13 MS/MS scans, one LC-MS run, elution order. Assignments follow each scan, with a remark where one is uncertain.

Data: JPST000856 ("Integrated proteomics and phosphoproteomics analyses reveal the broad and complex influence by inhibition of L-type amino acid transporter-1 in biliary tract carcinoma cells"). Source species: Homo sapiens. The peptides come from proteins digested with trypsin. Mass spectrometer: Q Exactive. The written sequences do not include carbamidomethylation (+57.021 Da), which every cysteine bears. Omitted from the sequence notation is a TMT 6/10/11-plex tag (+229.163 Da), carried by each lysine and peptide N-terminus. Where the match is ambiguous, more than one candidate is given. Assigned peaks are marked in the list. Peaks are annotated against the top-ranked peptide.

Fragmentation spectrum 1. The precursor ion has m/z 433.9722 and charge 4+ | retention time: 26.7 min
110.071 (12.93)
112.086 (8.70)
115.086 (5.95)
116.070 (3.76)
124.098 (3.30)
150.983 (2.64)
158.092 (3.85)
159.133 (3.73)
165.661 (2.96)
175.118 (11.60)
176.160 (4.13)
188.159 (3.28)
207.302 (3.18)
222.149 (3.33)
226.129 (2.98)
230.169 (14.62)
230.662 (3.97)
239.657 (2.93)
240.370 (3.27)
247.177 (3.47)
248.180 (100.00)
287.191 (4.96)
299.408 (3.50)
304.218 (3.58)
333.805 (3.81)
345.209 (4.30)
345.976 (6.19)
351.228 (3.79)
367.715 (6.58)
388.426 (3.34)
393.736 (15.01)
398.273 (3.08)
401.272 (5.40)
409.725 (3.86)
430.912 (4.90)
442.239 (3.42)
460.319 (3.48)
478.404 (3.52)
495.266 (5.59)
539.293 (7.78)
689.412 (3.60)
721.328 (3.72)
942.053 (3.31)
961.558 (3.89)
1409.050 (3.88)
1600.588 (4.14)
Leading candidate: unassigned

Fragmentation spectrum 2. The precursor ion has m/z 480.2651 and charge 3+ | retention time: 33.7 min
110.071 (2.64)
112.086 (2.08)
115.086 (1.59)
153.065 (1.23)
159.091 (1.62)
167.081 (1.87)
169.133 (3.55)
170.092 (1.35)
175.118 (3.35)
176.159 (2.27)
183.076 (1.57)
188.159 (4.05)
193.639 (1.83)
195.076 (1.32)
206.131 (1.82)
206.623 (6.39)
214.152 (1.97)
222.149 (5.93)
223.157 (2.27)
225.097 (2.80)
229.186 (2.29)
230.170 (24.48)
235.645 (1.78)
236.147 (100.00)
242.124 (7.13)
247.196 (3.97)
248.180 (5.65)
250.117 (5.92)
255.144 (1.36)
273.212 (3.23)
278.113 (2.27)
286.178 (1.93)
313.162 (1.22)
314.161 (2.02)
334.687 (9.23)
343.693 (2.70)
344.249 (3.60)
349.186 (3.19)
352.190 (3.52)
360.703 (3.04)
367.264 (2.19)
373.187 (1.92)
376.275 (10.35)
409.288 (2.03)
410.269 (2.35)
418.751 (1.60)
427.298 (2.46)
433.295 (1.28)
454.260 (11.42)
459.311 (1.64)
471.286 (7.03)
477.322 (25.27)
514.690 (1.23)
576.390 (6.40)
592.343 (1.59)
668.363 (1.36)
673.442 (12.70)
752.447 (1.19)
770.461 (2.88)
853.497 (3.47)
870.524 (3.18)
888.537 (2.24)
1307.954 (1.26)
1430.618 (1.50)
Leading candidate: none found

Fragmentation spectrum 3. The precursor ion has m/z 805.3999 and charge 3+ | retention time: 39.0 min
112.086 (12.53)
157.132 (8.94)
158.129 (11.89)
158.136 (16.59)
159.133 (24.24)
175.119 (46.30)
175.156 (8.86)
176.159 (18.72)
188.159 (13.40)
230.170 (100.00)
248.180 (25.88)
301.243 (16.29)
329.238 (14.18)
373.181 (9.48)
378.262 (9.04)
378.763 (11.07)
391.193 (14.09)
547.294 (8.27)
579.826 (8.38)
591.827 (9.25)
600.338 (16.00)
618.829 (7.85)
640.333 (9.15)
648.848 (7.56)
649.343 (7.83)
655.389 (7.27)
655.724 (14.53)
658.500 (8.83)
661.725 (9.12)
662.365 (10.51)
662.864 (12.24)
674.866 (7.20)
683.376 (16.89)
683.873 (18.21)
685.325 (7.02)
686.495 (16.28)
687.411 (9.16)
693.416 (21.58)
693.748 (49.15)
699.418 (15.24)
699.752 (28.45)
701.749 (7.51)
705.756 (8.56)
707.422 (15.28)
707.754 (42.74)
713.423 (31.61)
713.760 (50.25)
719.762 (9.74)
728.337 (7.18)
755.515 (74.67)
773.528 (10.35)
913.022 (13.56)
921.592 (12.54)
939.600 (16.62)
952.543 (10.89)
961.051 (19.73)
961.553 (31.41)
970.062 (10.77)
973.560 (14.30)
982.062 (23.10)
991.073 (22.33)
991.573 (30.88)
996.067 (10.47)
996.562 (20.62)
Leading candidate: unknown

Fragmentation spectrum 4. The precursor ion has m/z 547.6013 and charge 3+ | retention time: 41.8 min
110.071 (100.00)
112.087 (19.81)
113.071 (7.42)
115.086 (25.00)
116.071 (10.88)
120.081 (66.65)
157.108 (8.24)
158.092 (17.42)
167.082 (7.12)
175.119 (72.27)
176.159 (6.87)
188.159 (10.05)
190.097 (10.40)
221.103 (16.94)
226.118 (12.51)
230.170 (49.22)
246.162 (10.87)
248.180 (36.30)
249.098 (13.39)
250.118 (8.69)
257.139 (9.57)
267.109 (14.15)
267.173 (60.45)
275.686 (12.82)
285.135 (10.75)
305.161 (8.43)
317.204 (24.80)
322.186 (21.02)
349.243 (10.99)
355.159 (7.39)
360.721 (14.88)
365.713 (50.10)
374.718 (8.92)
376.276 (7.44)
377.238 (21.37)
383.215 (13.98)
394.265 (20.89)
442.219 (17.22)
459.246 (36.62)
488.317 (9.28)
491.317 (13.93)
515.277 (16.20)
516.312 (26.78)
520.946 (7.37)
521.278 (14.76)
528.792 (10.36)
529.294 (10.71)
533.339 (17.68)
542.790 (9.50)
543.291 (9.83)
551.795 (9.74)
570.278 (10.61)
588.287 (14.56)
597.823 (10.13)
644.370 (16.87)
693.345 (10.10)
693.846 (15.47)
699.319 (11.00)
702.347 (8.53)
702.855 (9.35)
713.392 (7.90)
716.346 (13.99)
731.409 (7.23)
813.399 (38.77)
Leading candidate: none found

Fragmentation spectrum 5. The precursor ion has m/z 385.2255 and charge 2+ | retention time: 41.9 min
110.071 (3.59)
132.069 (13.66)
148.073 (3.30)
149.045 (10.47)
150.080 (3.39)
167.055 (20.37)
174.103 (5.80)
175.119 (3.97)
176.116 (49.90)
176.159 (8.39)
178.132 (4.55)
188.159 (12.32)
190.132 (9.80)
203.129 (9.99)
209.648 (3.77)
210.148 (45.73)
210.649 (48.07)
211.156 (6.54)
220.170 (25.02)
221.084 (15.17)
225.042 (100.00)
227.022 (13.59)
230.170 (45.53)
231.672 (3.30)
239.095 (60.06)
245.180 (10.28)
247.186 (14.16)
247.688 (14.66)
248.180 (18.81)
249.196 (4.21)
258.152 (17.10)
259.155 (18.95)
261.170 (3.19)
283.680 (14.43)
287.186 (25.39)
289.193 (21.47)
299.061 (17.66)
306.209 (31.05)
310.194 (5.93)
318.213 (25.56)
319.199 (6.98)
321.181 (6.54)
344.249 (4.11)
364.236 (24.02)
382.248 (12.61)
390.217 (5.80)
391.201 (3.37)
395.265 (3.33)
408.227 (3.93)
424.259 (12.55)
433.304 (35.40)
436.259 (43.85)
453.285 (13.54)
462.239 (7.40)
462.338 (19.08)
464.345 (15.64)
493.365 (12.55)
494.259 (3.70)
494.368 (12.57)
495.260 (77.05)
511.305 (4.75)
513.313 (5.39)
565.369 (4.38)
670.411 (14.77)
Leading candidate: no confident match

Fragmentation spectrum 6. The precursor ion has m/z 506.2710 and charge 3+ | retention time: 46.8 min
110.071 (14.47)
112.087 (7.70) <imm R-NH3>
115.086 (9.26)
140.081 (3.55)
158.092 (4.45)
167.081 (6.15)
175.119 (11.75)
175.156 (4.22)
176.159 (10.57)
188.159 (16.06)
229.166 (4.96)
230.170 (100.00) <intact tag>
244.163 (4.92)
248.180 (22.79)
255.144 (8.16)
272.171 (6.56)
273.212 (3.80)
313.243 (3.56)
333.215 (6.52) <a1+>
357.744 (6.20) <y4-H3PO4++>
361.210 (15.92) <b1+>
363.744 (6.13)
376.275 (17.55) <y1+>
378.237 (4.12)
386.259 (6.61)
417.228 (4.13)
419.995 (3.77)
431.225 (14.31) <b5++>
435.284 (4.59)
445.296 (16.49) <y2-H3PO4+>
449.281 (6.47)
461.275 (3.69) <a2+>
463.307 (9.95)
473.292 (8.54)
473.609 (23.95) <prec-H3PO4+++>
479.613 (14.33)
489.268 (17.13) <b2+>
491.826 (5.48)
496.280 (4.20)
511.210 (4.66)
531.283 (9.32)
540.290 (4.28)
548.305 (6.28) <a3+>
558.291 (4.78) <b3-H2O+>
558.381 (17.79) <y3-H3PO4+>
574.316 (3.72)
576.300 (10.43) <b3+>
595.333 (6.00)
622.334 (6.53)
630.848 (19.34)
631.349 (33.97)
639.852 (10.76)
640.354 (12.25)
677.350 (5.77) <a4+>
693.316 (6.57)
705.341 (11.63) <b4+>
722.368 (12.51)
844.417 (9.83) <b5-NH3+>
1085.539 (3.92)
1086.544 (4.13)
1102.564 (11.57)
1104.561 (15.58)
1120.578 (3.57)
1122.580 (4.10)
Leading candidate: MQSERLS[Phospho]K
Confidence in the match: very high

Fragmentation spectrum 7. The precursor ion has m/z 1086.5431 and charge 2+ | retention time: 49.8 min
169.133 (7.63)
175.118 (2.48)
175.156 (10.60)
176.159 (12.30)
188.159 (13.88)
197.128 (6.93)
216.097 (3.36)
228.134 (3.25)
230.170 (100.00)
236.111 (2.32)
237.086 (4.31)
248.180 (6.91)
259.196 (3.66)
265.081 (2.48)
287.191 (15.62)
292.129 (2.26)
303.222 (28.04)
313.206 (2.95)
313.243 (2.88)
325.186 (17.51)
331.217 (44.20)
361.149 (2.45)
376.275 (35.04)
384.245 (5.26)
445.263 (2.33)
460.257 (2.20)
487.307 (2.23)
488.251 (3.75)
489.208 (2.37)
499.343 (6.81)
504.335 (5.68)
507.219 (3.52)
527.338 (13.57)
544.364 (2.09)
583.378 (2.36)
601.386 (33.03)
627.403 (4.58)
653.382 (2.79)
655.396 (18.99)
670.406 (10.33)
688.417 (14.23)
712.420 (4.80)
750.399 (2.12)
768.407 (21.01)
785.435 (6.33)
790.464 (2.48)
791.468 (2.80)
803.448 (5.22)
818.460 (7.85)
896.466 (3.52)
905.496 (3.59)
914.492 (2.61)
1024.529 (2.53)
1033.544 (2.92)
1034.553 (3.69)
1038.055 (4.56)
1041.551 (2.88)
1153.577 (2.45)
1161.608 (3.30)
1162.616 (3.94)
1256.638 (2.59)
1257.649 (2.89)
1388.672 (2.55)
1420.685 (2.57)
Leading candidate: not identified

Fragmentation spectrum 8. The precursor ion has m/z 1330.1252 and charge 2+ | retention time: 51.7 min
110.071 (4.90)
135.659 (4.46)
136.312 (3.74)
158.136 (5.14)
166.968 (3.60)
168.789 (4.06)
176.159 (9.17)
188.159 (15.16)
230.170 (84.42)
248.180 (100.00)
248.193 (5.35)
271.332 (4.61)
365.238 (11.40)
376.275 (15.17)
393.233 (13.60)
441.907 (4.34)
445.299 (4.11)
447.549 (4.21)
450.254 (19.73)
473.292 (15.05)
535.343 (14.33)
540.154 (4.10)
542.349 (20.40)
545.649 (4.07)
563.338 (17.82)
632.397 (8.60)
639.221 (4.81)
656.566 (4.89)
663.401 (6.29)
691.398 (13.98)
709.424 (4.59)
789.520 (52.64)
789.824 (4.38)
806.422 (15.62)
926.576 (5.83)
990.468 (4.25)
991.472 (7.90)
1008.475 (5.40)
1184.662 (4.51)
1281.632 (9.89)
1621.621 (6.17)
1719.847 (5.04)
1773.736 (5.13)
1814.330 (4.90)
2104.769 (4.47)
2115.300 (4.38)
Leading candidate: unidentified

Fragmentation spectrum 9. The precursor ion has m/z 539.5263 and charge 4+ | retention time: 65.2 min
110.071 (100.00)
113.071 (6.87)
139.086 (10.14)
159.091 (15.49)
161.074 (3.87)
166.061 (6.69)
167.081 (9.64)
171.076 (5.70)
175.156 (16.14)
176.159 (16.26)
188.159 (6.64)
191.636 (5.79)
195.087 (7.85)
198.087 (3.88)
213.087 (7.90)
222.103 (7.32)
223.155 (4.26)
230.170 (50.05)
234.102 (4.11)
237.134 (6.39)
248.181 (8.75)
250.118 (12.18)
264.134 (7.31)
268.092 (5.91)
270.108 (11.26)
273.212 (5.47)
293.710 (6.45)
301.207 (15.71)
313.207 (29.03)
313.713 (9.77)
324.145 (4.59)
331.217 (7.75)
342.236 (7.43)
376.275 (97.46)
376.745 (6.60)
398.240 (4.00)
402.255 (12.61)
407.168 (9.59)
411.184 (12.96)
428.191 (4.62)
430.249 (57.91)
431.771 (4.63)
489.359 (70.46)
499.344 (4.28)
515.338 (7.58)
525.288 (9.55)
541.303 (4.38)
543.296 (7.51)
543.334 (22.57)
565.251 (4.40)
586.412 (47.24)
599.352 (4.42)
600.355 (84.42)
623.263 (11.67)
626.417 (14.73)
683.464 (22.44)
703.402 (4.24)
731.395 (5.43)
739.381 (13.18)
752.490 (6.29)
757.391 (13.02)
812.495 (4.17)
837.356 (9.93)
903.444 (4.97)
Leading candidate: no confident match

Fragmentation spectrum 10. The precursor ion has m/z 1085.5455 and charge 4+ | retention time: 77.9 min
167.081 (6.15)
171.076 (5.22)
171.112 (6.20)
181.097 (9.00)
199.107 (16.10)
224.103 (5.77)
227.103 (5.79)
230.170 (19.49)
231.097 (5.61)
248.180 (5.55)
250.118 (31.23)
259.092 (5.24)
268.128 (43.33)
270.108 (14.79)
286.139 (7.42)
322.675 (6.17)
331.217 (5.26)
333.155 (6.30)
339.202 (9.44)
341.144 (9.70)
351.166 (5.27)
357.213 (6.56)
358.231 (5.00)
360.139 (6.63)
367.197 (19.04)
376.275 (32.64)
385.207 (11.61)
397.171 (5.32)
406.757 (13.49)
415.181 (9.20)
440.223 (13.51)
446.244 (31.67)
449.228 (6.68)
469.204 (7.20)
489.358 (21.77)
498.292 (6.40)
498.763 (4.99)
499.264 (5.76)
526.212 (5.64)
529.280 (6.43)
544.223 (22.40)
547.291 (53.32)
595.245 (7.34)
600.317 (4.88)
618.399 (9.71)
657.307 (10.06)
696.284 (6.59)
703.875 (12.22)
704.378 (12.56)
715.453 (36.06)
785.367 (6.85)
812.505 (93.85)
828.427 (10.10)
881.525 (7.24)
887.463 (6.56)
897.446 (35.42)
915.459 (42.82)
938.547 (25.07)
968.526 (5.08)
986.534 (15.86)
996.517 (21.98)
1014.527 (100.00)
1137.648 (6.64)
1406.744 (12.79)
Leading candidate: no confident match

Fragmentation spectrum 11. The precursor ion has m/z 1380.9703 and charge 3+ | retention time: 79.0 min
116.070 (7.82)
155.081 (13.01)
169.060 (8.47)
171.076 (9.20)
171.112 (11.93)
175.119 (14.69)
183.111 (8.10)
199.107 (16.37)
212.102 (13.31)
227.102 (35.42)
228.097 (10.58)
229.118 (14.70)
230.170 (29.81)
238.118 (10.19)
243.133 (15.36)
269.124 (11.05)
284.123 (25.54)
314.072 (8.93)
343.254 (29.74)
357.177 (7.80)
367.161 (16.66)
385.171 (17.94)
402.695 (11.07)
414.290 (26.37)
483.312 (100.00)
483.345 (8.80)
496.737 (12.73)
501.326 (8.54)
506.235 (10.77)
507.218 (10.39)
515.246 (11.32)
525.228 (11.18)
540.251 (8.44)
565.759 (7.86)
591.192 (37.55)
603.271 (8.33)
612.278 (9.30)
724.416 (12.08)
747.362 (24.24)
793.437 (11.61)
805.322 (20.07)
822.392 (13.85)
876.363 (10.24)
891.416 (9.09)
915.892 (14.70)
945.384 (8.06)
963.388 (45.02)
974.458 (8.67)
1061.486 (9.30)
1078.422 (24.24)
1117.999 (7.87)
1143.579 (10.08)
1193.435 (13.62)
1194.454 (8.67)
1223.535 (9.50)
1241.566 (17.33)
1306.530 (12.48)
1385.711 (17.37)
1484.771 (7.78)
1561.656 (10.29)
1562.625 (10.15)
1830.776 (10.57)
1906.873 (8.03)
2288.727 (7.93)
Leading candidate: unknown

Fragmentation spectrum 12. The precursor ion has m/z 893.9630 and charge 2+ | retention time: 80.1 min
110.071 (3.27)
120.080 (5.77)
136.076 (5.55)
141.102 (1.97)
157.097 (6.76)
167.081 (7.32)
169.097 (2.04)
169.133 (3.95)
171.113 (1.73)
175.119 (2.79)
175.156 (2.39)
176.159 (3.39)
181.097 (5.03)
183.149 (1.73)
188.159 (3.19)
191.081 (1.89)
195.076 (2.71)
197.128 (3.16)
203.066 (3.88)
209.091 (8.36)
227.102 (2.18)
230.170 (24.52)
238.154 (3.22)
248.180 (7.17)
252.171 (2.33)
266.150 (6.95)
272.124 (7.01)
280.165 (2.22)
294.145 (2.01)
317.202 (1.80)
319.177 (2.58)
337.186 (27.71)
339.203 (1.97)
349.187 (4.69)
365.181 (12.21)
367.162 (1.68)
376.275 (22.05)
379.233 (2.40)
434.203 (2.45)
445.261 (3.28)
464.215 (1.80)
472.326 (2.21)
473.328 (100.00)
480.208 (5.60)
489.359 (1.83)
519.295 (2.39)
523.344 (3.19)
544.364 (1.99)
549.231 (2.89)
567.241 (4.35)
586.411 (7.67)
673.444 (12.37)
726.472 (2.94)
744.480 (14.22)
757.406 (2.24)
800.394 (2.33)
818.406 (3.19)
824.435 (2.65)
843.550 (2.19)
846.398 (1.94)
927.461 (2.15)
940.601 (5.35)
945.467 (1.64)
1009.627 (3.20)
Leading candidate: unidentified

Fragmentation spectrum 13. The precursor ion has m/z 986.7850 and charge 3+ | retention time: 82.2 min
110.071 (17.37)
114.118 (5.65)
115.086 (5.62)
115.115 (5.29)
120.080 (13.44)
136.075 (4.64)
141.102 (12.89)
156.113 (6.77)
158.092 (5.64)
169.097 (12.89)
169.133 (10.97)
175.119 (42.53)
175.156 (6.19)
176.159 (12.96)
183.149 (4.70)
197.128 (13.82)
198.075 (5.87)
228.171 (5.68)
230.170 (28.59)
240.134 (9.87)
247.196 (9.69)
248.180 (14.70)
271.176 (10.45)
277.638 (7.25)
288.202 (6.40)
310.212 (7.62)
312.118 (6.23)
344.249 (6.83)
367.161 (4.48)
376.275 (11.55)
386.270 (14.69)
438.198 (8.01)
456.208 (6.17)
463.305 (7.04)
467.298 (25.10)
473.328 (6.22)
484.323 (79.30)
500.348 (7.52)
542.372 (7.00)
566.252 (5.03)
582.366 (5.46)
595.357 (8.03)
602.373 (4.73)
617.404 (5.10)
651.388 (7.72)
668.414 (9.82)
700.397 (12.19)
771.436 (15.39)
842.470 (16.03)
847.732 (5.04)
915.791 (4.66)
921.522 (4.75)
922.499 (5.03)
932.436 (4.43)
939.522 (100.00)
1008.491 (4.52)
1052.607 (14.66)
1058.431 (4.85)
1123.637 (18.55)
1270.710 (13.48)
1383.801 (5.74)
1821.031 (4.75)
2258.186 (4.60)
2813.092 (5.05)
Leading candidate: unidentified